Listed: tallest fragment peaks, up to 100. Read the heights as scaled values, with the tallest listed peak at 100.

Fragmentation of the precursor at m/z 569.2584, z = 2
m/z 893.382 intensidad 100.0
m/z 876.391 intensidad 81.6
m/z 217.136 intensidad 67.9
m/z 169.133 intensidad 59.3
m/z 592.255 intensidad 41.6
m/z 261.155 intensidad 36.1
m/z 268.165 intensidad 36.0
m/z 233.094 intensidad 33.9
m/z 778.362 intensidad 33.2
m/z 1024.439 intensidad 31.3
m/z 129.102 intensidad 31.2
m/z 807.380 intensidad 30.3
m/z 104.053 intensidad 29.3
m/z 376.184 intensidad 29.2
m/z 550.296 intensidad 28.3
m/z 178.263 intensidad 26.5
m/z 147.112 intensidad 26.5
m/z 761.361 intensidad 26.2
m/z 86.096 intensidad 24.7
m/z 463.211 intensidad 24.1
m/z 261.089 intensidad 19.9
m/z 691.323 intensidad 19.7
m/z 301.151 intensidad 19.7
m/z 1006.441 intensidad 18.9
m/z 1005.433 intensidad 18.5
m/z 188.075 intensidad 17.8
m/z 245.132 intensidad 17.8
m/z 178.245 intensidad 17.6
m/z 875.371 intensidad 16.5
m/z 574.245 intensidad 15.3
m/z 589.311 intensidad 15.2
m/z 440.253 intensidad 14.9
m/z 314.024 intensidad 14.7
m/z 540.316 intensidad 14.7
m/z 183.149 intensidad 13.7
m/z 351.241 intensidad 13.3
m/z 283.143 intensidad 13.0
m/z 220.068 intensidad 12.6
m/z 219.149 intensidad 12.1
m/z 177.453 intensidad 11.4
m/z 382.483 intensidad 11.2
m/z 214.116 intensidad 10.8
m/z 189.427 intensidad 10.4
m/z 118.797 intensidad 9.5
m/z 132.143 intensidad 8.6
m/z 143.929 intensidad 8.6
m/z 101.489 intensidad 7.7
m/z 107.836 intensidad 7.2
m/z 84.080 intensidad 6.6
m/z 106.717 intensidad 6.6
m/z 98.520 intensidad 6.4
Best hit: LMDSVESN(deam)GGK (secure, 99%)
Precursor mass error: +0.3 ppm | Intensity explained: 43% | Bonds covered: 8 of 10 | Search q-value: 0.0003 | Neutral mass: 1136.502 Da
Assigned peaks: immonium K-NH3 = 84.080 | immonium L/I = 86.096 | immonium M = 104.053 | y1-H2O = 129.102 | y1 = 147.112 | a2 = 217.136 | b2 = 245.132 | y3 = 261.155 | y4 = 376.184 | y5 = 463.211 | y6-H2O = 574.245 | y6 = 592.255 | y7 = 691.323 | y8 = 778.362 | y9-H2O = 875.371 | y9 = 893.382

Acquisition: Sample conditions: organism: Saccharomyces cerevisiae. Cleaved with trypsin. Fragmentation type: HCD.